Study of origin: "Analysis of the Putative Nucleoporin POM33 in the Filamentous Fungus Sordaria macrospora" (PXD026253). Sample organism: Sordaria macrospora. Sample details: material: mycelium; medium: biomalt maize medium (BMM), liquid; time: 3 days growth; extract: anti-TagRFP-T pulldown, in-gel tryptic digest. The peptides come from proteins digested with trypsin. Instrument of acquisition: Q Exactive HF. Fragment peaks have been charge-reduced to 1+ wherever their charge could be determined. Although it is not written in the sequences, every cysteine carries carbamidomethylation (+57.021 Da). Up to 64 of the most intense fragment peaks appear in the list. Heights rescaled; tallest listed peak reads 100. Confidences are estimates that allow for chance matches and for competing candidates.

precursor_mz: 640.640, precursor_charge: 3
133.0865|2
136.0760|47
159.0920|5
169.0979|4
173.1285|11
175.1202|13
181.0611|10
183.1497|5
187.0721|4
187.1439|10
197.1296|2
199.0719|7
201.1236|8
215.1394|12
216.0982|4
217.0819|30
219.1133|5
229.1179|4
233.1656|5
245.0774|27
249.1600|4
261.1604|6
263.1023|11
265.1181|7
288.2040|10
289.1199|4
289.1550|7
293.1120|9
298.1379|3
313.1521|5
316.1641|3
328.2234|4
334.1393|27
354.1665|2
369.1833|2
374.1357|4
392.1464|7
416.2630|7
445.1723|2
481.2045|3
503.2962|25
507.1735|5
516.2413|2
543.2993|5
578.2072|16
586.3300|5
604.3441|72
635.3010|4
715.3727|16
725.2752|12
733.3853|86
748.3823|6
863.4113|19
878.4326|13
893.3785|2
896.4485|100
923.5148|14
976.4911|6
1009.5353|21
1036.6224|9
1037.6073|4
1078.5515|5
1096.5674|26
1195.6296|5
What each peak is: 136.0760 [immonium Y], 173.1285 [int(SL-CO)], 175.1202 [y1], 187.0721 [int(DA)], 201.1236 [int(SL)], 216.0982 [int(SQ)], 217.0819 [a2], 219.1133 [int(AF)], 245.0774 [b2], 263.1023 [int(FD)], 265.1181 [int(YE-CO)], 288.2040 [y2], 293.1120 [int(YE)], 334.1393 [int(FDA)], 374.1357 [b3-H2O], 392.1464 [b3], 416.2630 [y3], 503.2962 [y4], 507.1735 [b4], 578.2072 [b5], 586.3300 [y5-H2O], 604.3441 [y5], 715.3727 [y6-H2O], 725.2752 [b6], 733.3853 [y6], 878.4326 [y7-H2O], 893.3785 [b8-H2O], 896.4485 [y7], 1009.5353 [y8], 1078.5515 [y9-H2O], 1096.5674 [y9], 1195.6296 [y10]
First choice: DEFDAFVSLYETSQIR
Match probability: 0.99
Elemental formula: C86H126N20O30
Calculated mass: 1918.8949 Da
Bonds covered: 14 of 15
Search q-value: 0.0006
Species: Sordaria macrospora
Residues the ladder does not order: D1-E2